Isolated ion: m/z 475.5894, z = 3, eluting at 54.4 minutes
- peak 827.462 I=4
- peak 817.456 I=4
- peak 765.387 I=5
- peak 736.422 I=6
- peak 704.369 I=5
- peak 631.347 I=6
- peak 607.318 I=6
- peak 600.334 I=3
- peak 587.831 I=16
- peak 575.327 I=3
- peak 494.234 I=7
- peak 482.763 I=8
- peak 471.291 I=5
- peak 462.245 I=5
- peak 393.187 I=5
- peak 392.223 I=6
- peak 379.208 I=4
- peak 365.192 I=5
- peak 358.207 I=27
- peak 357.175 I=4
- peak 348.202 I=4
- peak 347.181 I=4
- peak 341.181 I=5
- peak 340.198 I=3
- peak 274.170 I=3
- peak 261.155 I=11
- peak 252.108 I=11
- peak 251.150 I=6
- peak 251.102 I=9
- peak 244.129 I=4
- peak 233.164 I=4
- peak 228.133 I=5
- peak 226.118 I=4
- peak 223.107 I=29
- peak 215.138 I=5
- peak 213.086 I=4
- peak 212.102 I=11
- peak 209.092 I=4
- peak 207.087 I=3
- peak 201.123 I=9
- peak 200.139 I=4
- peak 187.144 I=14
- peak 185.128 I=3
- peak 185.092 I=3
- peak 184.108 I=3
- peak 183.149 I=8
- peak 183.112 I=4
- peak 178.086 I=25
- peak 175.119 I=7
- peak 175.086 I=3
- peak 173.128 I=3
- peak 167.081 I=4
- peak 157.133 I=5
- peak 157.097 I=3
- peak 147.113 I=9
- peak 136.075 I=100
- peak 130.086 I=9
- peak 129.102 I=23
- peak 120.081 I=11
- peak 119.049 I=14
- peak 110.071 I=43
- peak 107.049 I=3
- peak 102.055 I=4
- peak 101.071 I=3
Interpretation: YSPLHNIEIPNK
Chance of being right: 0.99
Modified residues: none
Calculated mass: 1423.7460 Da
Backbone bonds with an ion: 9 of 11
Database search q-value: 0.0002
Protein match: Prolyl endopeptidase (Bm9037, A0A0J9XPQ6)
Taxon: Brugia malayi
Interpreted peaks:
- peak 827.462 I=4 y7
- peak 817.456 I=4 ?
- peak 765.387 I=5 ?
- peak 736.422 I=6 ?
- peak 704.369 I=5 internal-PLHNIE
- peak 631.347 I=6 y11(2+)
- peak 607.318 I=6 ?
- peak 600.334 I=3 y5
- peak 587.831 I=16 y10(2+)
- peak 575.327 I=3 internal-PLHNI
- peak 494.234 I=7 internal-HNIE
- peak 482.763 I=8 y8(2+)
- peak 471.291 I=5 y4
- peak 462.245 I=5 internal-PLHN
- peak 393.187 I=5 ?
- peak 392.223 I=6 y10(3+)
- peak 379.208 I=4 ?
- peak 365.192 I=5 internal-LHN
- peak 358.207 I=27 y3
- peak 357.175 I=4 internal-NIE
- peak 348.202 I=4 internal-PLH
- peak 347.181 I=4 ?
- peak 341.181 I=5 y3-NH3
- peak 340.198 I=3 y3-H2O
- peak 274.170 I=3 ?
- peak 261.155 I=11 y2
- peak 252.108 I=11 internal-HN
- peak 251.150 I=6 internal-LH
- peak 251.102 I=9 b2
- peak 244.129 I=4 y2-NH3
- peak 233.164 I=4 ?
- peak 228.133 I=5 internal-NI
- peak 226.118 I=4 ?
- peak 223.107 I=29 a2
- peak 215.138 I=5 ?
- peak 213.086 I=4 ?
- peak 212.102 I=11 internal-PN
- peak 209.092 I=4 ?
- peak 207.087 I=3 ?
- peak 201.123 I=9 ?
- peak 200.139 I=4 internal-NI-CO
- peak 187.144 I=14 ?
- peak 185.128 I=3 ?
- peak 185.092 I=3 internal-SP
- peak 184.108 I=3 internal-PN-CO
- peak 183.149 I=8 ?
- peak 183.112 I=4 ?
- peak 178.086 I=25 ?
- peak 175.119 I=7 ?
- peak 175.086 I=3 ?
- peak 173.128 I=3 ?
- peak 167.081 I=4 internal-SP-H2O
- peak 157.133 I=5 ?
- peak 157.097 I=3 internal-SP-CO
- peak 147.113 I=9 y1
- peak 136.075 I=100 Imm-Y
- peak 130.086 I=9 y1-NH3
- peak 129.102 I=23 y1-H2O
- peak 120.081 I=11 ?
- peak 119.049 I=14 ?
- peak 110.071 I=43 Imm-H
- peak 107.049 I=3 ?
- peak 102.055 I=4 Imm-E
- peak 101.071 I=3 ?

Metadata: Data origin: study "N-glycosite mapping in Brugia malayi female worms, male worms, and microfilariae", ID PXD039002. Organism: Brugia malayi. Experimental condition: material: microfilariae; time: microfilariae; treatment: PNGase F deglycosylation in 18O water; extract: total tryptic peptides (no enrichment). Proteolysis was carried out with trypsin. The instrument in this experiment was Q Exactive; ions were fragmented by HCD.